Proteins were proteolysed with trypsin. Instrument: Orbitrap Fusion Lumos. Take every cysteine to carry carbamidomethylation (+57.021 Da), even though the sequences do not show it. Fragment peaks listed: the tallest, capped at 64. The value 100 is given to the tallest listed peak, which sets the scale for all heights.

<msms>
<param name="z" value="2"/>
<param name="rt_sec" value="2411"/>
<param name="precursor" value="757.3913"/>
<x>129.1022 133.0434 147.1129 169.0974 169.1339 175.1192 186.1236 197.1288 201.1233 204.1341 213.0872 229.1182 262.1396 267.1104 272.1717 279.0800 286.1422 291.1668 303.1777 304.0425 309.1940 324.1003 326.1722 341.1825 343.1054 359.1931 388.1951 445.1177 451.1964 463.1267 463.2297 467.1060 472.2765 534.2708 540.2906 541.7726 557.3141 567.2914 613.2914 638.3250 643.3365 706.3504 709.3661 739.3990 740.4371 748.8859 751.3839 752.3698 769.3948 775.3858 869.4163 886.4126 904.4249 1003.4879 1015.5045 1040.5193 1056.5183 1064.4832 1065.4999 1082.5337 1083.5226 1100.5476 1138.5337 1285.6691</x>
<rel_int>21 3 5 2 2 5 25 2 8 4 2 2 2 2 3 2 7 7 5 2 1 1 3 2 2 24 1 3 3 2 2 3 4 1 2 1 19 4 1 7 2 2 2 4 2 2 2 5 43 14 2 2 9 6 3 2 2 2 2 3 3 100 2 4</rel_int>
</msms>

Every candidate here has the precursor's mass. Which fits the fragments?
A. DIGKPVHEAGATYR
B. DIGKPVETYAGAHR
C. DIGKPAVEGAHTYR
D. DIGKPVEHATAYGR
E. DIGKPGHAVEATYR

D
A count of matched b and y ions gives 10 for A, 11 for B, 7 for C, 13 for D and 7 for E.

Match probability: 0.98
Assignments:
169.1339  PV-CO internal
175.1192  y(1)
186.1236  GK internal
197.1288  PV internal
201.1233  a(2)
229.1182  b(2)
267.1104  EH internal
286.1422  b(3)
326.1722  PVE internal
388.1951  y(7)(2+)
463.2297  PVEH internal
534.2708  PVEHA internal
541.7726  y(10)-H2O(2+)
567.2914  y(5)
638.3250  y(6)
643.3365  y(12)(2+)
739.3990  b(7)
748.8859  prec-NH3(2+)
775.3858  y(7)
886.4126  y(8)-H2O
904.4249  y(8)
1003.4879  y(9)
1082.5337  y(10)-H2O
1083.5226  y(10)-NH3
1100.5476  y(10)
1285.6691  y(12)